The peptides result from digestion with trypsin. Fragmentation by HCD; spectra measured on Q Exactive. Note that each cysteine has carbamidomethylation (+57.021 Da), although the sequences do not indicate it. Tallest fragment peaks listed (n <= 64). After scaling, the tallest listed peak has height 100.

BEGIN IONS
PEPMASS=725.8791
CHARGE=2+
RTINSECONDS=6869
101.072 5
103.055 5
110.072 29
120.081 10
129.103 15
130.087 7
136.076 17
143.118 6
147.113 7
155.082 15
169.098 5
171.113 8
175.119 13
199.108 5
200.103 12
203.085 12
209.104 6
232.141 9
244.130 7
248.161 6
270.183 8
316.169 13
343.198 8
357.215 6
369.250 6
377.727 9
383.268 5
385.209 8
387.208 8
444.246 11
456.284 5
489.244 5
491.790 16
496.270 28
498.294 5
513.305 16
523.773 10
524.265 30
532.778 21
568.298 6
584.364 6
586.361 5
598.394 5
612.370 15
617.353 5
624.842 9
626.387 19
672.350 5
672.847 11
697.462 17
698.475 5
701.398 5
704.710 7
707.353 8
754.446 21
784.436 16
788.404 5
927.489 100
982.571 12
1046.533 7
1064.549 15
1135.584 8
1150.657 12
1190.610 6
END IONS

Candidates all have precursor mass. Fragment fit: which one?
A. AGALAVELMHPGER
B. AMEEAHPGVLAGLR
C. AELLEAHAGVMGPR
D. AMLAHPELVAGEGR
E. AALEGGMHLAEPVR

Option D, AMLAHPELVAGEGR. Matched b and y ions by option: 2 for A, 3 for B, 2 for C, 14 for D and 2 for E.

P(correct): 99%
What each peak is: 110.072 H immonium, 143.118 int VA-CO, 171.113 int VA, 175.119 y1+, 203.085 b2+, 209.104 int AH, 232.141 y2+, 316.169 b3+, 387.208 b4+, 489.244 y5+, 496.270 a5+, 523.773 y10-H2O++, 524.265 b5+, 532.778 y10++, 568.298 y11++, 624.842 y12++, 701.398 y7+, 927.489 y9+, 1046.533 y10-H2O+, 1064.549 y10+, 1135.584 y11+